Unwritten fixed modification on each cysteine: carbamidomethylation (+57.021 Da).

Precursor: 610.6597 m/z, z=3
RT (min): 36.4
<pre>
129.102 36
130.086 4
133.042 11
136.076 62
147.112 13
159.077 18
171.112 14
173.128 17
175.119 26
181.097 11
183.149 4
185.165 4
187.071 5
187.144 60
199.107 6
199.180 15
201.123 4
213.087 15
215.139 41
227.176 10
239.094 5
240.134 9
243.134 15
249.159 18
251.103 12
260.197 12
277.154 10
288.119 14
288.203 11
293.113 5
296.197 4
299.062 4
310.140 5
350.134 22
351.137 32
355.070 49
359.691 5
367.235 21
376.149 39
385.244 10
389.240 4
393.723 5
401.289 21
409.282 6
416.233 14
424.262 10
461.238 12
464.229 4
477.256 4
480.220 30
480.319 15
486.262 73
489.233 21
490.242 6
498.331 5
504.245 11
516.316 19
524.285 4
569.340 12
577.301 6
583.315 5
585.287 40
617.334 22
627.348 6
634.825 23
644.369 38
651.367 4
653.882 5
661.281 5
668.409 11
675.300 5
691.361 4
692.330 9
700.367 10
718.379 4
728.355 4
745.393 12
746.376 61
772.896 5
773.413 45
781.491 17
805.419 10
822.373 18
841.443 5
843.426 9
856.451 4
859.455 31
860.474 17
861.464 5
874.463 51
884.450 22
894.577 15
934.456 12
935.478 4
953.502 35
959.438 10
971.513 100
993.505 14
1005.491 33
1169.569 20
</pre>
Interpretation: IEKPDYLPTEQDILR (secure, 99%)
Chemical formula: C82H132N20O27; Mass error: +0.1 ppm; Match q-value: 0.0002; Organism: Nezara viridula; Neutral mass: 1828.957 Da; Residues the ladder does not order: I1-E2, K3-D5
Identified fragments:
- y_1, 175.119
- y_2, 288.203
- y_3, 401.289
- y_4, 516.316
- y_5, 644.369
- y_6, 773.413
- y_7, 874.463
- y_8, 971.513
- y_8²⁺, 486.262
- b_2, 243.134
- b_5, 583.315
- b_6, 746.376
- b_7, 859.455
- y_5-NH3, 627.348
- y_7-H2O, 856.451
- y_8-H2O, 953.502
- y_8-H2O²⁺, 477.256
- b_6-H2O, 728.355
- b_7-H2O, 841.443
- b_10-NH3, 1169.569
- b_10-NH3²⁺, 585.287
- a_2, 215.139
- a_6, 718.379
- int. PT-CO, 171.112
- int. PT-H2O, 181.097
- int. PT, 199.107
- int. IL-CO, 199.180
- int. PD, 213.087
- int. IL, 227.176
- int. YL-CO, 249.159
- int. YL, 277.154
- int. PDY, 376.149
- int. PDYL, 489.233
- int. KPDY, 504.245
- Y immonium, 136.076

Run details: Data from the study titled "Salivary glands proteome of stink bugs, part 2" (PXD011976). Derived from Nezara viridula. The sample: material: salivary glands; sex and stage: mature female; extract: soluble protein extract, trypsin digest. Peptides were produced with trypsin as the protease. Run on Q Exactive Plus.